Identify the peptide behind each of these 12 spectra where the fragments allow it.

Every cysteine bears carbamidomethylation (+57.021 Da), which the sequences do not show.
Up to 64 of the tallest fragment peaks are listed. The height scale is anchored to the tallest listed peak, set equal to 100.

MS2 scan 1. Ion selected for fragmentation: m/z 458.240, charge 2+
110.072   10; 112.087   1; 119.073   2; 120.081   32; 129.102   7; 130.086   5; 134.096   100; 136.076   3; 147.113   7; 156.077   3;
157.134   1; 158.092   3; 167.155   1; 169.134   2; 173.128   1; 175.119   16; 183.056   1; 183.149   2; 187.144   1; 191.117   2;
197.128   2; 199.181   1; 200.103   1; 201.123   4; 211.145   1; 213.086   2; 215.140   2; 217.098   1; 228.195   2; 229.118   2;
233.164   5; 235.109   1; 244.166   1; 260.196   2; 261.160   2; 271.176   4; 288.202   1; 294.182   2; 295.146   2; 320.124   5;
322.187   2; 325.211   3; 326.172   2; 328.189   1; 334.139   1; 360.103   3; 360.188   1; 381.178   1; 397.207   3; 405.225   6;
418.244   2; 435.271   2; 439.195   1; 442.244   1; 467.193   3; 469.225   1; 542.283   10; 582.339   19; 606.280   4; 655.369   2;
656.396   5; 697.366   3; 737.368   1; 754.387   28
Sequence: AFDFFLR
Estimated probability: 0.85
Share of listed intensity explained: 24%; Backbone bonds with an ion: 5 of 6; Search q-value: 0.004
Fragment matches: y1 175.12 | y2 288.20 | y3 435.27 | y4 582.34 | y5 697.37 | b3 334.14 | y1-NH3 158.09 | y2-NH3 271.18 | y3-NH3 418.24 | a2 191.12 | imm R-NH3 112.09 | imm F 120.08

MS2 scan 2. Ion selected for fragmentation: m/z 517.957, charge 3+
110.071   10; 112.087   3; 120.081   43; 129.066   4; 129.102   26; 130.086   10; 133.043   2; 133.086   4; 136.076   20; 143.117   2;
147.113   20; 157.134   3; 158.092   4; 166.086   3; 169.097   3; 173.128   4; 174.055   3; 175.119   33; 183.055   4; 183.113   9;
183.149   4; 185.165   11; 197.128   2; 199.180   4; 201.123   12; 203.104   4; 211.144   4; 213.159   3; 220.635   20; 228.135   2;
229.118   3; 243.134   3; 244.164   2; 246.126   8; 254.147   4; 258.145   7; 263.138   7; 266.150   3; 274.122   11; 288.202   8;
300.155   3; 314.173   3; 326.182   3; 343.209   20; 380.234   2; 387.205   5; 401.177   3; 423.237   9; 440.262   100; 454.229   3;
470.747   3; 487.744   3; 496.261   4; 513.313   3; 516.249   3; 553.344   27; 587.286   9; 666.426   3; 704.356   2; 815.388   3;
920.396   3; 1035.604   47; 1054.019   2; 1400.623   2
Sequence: unidentified

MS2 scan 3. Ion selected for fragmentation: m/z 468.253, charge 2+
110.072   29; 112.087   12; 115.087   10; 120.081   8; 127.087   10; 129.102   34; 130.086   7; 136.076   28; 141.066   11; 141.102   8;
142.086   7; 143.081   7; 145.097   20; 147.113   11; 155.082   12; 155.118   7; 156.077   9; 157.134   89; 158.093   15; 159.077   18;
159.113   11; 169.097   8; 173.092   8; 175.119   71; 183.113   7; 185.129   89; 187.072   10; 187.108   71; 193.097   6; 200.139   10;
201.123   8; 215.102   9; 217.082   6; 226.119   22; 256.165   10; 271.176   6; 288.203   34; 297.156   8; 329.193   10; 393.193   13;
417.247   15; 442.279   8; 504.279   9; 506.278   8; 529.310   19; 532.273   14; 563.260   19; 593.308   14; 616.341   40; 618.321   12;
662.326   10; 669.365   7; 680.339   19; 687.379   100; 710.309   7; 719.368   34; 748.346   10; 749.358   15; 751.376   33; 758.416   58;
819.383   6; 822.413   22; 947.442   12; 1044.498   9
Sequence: IAASSLAM(+15.99)R
Estimated probability: 0.99
Share of listed intensity explained: 51%; Backbone bonds with an ion: 7 of 8; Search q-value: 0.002
Fragment matches: y1 175.12 | y3 393.19 | y4 506.28 | y5 593.31 | y5 2+ 297.16 | y6 680.34 | y7 751.38 | y8 822.41 | b2 185.13 | b3 256.17 | y1-NH3 158.09 | y3-CH4SO 329.19 | y4-CH4SO 442.28 | y5-CH4SO 529.31 | y6-CH4SO 616.34 | y6-H2O 662.33 | y7-CH4SO 687.38 | y8-CH4SO 758.42 | a2 157.13 | imm R-NH3 112.09

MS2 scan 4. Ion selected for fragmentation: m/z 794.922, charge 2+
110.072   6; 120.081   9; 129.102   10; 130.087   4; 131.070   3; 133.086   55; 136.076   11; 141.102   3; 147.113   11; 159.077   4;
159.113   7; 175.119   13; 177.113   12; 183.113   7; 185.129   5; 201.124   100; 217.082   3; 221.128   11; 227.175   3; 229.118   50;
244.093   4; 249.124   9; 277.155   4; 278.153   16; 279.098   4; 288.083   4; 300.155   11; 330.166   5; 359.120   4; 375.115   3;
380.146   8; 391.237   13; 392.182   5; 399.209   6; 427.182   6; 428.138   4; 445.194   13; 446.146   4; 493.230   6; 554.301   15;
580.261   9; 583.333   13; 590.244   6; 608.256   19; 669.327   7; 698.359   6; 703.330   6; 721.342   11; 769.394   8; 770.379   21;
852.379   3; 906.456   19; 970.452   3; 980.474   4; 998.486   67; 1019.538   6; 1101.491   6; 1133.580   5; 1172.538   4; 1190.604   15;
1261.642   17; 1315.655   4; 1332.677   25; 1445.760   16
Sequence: none found

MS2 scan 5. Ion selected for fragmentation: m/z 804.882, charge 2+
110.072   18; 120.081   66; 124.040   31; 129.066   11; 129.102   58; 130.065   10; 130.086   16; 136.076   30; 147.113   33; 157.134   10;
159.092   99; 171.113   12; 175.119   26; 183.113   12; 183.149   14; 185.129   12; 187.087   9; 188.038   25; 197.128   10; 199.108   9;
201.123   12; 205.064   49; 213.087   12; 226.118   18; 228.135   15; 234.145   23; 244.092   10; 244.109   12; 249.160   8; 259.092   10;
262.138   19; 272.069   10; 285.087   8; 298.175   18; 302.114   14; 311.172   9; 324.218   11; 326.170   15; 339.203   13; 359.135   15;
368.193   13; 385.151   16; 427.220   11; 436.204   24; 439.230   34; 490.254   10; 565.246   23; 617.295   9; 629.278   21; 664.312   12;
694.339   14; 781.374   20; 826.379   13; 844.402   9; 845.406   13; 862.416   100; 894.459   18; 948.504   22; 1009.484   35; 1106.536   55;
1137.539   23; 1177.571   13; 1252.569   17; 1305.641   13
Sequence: LGWDGAFPTVESDSK
Estimated probability: 0.99
Share of listed intensity explained: 46%; Backbone bonds with an ion: 11 of 14; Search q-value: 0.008
Fragment matches: y1 147.11 | y2 234.15 | y4 436.20 | y5 565.25 | y6 664.31 | y8 862.42 | y9 1009.48 | y11 1137.54 | y12 1252.57 | b2 171.11 | b8 844.40 | y1-H2O 129.10 | y1-NH3 130.09 | internal-DGA 244.09 | internal-PTV 298.18 | internal-GWD 359.14 | internal-PTVE 427.22 | internal-PTVESD 629.28 | imm F 120.08 | imm W 159.09

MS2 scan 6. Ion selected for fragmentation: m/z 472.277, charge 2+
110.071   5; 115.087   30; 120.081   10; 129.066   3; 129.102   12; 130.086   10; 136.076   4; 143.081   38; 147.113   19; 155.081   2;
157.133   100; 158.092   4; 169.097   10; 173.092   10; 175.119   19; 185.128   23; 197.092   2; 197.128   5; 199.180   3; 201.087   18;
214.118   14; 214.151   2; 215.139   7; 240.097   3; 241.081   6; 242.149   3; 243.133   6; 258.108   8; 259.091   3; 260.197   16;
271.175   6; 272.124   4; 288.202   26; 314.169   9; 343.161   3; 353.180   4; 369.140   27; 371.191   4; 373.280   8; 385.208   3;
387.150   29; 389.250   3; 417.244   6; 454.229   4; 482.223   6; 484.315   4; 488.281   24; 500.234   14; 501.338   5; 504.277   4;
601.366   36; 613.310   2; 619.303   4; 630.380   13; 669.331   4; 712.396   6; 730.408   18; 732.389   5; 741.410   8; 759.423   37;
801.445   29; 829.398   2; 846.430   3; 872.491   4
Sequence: ALEEQIIK
Estimated probability: 0.95
Share of listed intensity explained: 45%; Backbone bonds with an ion: 6 of 7; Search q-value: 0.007
Fragment matches: y1 147.11 | y2 260.20 | y3 373.28 | y4 501.34 | y5 630.38 | y6 759.42 | b2 185.13 | b3 314.17 | y1-H2O 129.10 | y1-NH3 130.09 | y4-NH3 484.32 | y6-H2O 741.41 | a2 157.13 | internal-EQI-H2O 353.18 | internal-EEQ-H2O 369.14 | internal-EQI 371.19 | internal-EEQ 387.15 | internal-LEEQ 500.23

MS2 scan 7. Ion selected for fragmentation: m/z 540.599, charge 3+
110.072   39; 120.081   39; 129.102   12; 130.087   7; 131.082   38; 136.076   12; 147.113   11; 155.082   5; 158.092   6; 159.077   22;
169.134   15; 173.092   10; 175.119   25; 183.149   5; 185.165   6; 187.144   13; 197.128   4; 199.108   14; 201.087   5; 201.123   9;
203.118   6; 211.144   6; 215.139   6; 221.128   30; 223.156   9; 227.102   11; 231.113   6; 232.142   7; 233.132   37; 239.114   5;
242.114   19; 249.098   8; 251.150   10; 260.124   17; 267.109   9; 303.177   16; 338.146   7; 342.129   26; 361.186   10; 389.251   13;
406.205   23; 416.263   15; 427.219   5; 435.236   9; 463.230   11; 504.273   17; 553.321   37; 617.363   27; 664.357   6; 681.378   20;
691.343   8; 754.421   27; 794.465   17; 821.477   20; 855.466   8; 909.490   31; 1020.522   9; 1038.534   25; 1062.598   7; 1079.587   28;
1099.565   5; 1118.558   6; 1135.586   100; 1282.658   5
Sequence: no peptide assigned

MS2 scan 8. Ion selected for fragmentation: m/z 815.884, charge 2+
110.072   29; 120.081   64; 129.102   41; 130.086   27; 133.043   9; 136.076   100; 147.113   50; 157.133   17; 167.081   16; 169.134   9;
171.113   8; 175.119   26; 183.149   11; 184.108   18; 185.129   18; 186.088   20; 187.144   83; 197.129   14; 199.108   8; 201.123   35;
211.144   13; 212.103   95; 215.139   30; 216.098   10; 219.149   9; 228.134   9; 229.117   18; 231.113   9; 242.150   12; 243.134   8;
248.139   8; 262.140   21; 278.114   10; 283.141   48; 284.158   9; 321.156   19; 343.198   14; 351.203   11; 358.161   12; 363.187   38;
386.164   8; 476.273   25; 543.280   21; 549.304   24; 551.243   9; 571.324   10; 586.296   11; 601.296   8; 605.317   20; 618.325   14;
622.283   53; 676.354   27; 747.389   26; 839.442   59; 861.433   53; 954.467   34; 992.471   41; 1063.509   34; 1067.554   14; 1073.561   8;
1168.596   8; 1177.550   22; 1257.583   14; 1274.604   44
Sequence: no reliable match

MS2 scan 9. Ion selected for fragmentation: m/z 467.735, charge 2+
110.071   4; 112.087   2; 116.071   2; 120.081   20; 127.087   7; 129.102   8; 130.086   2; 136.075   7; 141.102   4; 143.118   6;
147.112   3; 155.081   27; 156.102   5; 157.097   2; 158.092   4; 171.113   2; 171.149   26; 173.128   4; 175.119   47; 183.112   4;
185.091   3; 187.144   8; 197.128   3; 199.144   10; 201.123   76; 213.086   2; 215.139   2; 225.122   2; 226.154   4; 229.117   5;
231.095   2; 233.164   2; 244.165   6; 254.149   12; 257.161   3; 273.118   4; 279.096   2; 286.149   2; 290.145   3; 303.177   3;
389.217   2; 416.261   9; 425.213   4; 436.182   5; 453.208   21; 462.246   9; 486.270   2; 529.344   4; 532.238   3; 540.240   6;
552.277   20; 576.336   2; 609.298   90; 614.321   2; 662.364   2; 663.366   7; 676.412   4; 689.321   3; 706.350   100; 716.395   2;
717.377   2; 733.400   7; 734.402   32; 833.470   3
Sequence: DIPGVYDR
Estimated probability: 0.98
Share of listed intensity explained: 66%; Backbone bonds with an ion: 6 of 7; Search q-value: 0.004
Fragment matches: y1 175.12 | y2 290.15 | y3 453.21 | y4 552.28 | y5 609.30 | y6 706.35 | b2 229.12 | y1-NH3 158.09 | y2-NH3 273.12 | y3-NH3 436.18 | y6-NH3 689.32 | a2 201.12 | internal-PG-CO 127.09 | internal-GV-CO 129.10 | internal-PG 155.08 | internal-GV 157.10 | internal-PGV 254.15 | internal-YD 279.10 | internal-PGVYD 532.24 | imm R-NH3 112.09 | imm Y 136.08

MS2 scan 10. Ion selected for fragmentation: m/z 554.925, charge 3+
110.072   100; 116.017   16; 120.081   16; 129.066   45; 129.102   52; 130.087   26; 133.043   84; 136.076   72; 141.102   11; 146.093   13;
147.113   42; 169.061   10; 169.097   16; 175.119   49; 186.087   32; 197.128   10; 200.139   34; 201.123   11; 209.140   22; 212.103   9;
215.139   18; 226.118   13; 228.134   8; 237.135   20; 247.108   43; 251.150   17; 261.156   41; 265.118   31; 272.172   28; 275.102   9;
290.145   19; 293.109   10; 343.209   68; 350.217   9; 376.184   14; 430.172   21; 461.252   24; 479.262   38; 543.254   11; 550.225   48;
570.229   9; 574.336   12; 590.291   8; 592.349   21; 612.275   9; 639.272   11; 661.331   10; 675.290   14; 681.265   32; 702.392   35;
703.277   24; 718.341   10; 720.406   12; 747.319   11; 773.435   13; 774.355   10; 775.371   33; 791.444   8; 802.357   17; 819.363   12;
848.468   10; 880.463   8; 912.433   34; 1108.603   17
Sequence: unidentified

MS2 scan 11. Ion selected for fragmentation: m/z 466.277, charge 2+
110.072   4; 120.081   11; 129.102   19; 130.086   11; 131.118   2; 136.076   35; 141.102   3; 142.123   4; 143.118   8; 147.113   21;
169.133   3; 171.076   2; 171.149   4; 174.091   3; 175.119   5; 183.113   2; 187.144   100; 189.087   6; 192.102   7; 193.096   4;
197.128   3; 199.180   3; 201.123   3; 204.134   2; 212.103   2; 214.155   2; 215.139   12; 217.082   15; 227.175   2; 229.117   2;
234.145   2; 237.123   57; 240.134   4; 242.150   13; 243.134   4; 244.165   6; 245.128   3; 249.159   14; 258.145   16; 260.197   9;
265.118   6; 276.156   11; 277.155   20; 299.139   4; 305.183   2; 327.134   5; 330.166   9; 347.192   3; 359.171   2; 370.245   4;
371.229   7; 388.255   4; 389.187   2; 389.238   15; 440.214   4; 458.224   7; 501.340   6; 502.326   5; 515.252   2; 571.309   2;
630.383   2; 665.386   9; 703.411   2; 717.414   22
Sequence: TLSEIQLK
Estimated probability: 0.85
Could also be: TISLEQIK, probability 0.10
Another sequence also explains some of the peaks.
Share of listed intensity explained: 41%; Backbone bonds with an ion: 6 of 7; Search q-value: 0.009
Fragment matches, assuming the first: y1 147.11 | y2 260.20 | y3 388.26 | y4 501.34 | y5 630.38 | y6 717.41 | b2 215.14 | y1-H2O 129.10 | y1-NH3 130.09 | y3-H2O 370.25 | y3-NH3 371.23 | b2-H2O 197.13 | a2 187.14 | internal-LSE 330.17 | internal-SEIQ 458.22

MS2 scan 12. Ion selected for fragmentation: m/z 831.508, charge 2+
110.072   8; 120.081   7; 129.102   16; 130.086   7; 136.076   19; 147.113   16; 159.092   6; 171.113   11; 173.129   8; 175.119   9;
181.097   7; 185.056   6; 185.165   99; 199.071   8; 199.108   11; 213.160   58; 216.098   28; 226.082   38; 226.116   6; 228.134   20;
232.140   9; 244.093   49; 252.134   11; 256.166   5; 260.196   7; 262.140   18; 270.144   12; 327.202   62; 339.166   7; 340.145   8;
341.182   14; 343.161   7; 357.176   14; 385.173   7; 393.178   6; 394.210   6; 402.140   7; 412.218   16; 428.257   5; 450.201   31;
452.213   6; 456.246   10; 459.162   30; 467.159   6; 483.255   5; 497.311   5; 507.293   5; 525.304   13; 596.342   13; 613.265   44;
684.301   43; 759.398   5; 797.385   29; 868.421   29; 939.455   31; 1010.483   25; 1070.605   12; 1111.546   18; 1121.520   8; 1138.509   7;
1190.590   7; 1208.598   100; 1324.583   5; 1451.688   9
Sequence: not identified

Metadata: The study's record names Spodoptera frugiperda and Trichoplusia ni. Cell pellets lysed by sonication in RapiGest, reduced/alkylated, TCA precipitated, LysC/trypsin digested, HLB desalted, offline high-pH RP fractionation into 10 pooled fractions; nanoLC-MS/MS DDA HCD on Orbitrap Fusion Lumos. The protein sample was treated with trypsin for digestion. Note that fragments of known charge are reported as if singly charged.